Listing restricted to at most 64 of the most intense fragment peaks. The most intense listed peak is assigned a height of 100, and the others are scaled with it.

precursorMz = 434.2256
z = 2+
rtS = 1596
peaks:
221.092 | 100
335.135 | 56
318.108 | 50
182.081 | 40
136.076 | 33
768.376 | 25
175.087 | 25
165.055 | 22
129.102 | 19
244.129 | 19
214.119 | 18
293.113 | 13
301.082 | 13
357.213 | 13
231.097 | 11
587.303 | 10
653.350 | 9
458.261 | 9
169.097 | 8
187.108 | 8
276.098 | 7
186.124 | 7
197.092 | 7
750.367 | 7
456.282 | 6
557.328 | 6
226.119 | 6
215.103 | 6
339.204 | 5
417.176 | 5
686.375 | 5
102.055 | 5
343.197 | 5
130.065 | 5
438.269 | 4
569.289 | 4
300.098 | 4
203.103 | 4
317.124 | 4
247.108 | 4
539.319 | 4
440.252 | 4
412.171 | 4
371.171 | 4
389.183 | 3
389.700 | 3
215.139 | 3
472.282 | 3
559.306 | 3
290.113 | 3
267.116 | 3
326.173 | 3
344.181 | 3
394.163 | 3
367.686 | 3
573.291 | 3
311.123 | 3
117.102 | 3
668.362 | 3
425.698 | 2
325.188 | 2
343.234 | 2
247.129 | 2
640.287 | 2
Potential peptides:
1. VDKITEY | confident
Modified residues: none
Chemical formula: C39H62N8O14
Theoretical neutral mass: 866.4385 Da
Error: -2.2 ppm
Matched intensity: 33%
Bonds covered: 6 of 6
Neutral mass: 866.437 Da
Cleavage: one end was not made by the enzyme
Peak labels: 102.055 [immonium E], 136.076 [immonium Y], 182.081 [y1], 187.108 [a2], 197.092 [b2-H2O], 215.103 [b2], 293.113 [y2-H2O], 311.123 [y2], 325.188 [b3-H2O], 326.173 [b3-NH3], 343.197 [b3], 343.234 [KIT internal], 344.181 [ITE internal], 357.213 [DKI internal], 394.163 [y3-H2O], 412.171 [y3], 438.269 [b4-H2O], 456.282 [b4], 458.261 [DKIT internal], 539.319 [b5-H2O], 557.328 [b5], 653.350 [y5], 668.362 [b6-H2O], 686.375 [b6], 750.367 [y6-H2O], 768.376 [y6]

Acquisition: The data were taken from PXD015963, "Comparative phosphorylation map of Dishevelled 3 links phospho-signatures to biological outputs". Species: Homo sapiens. Sample conditions: strain: HEK293T; material: cells, anti-FLAG immunoprecipitate (DVL3 gel band); genotype: FLAG-DVL3 overexpression; treatment: TTBK2 co-expression; extract: unenriched digest. Protease: trypsin. The measurements used LTQ Orbitrap Elite as the mass spectrometer and HCD for fragmentation.